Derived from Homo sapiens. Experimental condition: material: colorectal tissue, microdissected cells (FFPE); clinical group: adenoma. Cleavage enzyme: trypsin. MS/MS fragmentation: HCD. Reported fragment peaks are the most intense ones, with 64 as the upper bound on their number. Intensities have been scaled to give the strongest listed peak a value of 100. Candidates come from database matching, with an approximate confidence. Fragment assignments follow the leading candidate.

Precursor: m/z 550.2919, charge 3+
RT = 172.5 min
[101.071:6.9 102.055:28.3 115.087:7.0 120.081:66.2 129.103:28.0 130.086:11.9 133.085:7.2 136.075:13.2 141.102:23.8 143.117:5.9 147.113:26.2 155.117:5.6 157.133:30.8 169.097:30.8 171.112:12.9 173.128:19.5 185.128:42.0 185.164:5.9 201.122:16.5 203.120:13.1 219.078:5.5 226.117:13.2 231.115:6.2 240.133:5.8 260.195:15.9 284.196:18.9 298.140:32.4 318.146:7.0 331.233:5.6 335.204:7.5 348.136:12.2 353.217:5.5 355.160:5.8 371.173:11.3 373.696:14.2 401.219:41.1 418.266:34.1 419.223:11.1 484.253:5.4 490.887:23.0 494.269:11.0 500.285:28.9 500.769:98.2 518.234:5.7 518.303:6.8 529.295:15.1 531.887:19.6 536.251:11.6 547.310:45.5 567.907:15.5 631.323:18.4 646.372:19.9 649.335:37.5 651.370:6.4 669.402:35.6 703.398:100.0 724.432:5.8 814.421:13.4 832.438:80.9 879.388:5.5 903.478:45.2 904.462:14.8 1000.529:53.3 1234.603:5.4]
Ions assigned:
| m/z | ion |
|---|---|
| 147.113 | y1 |
| 260.195 | y2 |
| 331.233 | y3 |
| 418.266 | y4 |
| 547.310 | y5 |
| 646.372 | y6 |
| 703.398 | y7 |
| 832.438 | y8 |
| 903.478 | y9 |
| 1000.529 | y10 |
| 500.769 | y10++ |
| 185.128 | b2 |
| 284.196 | b3 |
| 649.335 | b6 |
| 129.103 | y1-H2O |
| 130.086 | y1-NH3 |
| 201.122 | y4-NH3++ |
| 529.295 | y5-H2O |
| 814.421 | y8-H2O |
| 484.253 | b5-H2O |
| 631.323 | b6-H2O |
| 157.133 | a2 |
| 141.102 | int PA-CO |
| 143.117 | int AV-CO |
| 169.097 | int PA |
| 171.112 | int AV |
| 203.120 | int VM-CO |
| 219.078 | int MS |
| 231.115 | int VM |
| 298.140 | int PAE |
| 318.146 | int VMS |
| 355.160 | int PAEG |
| 102.055 | E immonium |
| 120.081 | F immonium |
Sequences that fit:
1. IAVMSFPAEGVESALK (99%)
Elemental formula: C74H121N17O23S; Monoisotopic mass: 1647.8542 Da; Protein: Cyclin-G-associated kinase (GAK, O14976); Residues: 417-432; Taxon: Homo sapiens; Stretches of unproven order: I1-A2, M4-F6